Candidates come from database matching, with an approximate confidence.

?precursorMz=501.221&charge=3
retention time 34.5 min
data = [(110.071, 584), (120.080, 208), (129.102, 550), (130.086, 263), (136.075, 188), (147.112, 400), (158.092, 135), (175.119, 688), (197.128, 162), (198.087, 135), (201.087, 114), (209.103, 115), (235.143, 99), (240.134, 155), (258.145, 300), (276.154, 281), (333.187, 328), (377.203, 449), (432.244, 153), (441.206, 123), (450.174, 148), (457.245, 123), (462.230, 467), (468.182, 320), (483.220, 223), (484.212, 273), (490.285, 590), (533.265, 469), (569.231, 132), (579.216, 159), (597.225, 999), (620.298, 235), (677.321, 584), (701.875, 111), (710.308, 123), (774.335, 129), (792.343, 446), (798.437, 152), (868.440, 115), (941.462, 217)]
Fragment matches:
175.119 y1 +R
333.187 y3 +SA
462.230 y4 +E
533.265 y5 +A
620.298 y6 +S
677.321 y7 +G
792.343 y8 +D
468.182 b5
597.225 b6 +E
710.308 b7 +L
158.092 y1-NH3
774.335 y8-H2O
450.174 b5-H2O
579.216 b6-H2O
569.231 a6
201.087 int AE
110.071 imm(H)
Proposed peptide: HN(+0.98)GSAELDGSAESAR, 95%
PTMs: deamidation on N2
Formula: C58H92N20O27
Calculated monoisotopic mass: 1500.6441 Da
Share of listed intensity explained: 53%
Protein: Plakophilin-3 (Pkp3, Q9QY23)
Position in protein: 63-77
Order not shown by the fragments: H1-A5, S13-A14

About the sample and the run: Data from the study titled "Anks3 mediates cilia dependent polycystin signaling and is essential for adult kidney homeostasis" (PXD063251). The sample originates from Mus musculus. Digest: trypsin. The experiment used Q Exactive Plus as its mass spectrometer.